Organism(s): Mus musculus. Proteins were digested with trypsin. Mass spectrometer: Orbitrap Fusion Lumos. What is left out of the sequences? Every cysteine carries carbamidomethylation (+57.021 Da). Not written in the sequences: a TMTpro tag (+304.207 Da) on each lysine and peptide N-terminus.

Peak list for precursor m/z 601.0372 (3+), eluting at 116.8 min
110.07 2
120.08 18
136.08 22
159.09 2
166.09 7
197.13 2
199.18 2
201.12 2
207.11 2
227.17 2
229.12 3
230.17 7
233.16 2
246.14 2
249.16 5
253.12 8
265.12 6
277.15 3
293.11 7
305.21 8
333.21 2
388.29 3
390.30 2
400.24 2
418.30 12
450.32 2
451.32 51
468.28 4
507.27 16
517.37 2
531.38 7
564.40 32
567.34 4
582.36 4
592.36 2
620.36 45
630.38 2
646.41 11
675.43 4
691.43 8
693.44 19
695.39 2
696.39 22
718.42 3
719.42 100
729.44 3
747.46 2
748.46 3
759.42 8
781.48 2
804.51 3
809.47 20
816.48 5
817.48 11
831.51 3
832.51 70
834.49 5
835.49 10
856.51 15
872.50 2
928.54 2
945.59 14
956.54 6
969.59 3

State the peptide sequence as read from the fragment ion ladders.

A precursor at m/z 601.0372 with charge 3+ means a neutral mass of 1800.090 Da.

y ladder, starting at 19.018 for water plus a proton, read from the C-terminus:
y1 451.32: +432.30 = K(+304.21)
y2 564.40: +113.08 = L/I
y3 693.44: +129.04 = E
y4 856.51: +163.07 = Y
y5 969.59: +113.08 = L/I
MH+ - last y ion: 831.51 = residues left unassigned

Stepping through the b ions from the N-terminus, beginning from a proton (1.007):
b2 507.27: +506.26 = possibly D + S, after taking off the terminal +304.21
b3 620.36: +113.09 = L/I
b4 719.42: +99.06 = V
b5 832.51: +113.09 = L/I
b6 945.59: +113.08 = L/I

Partial sequence: [gap 506.26]LVLLYELK. Any L could be I.

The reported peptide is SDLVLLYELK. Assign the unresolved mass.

506.26 = [+304.2071]-SD (calculated 506.266)
Peptide mass: 1800.089 Da (calculated).

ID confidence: 0.99
Interpreted peaks:
y1 451.32
y2 564.40
y3 693.44
y4 856.51
y5 969.59
b2 507.27
b3 620.36
b4 719.42
b5 832.51
b6 945.59
y3-18 675.43
a3 592.36
a4 691.43
a5 804.51
int. LL-28 199.18
int. DL-28 201.12
int. LL 227.17
int. DL 229.12
int. LY-28 249.16
int. YE-28 265.12
int. LY 277.15
int. YE 293.11
immonium Y 136.08
intact tag 305.21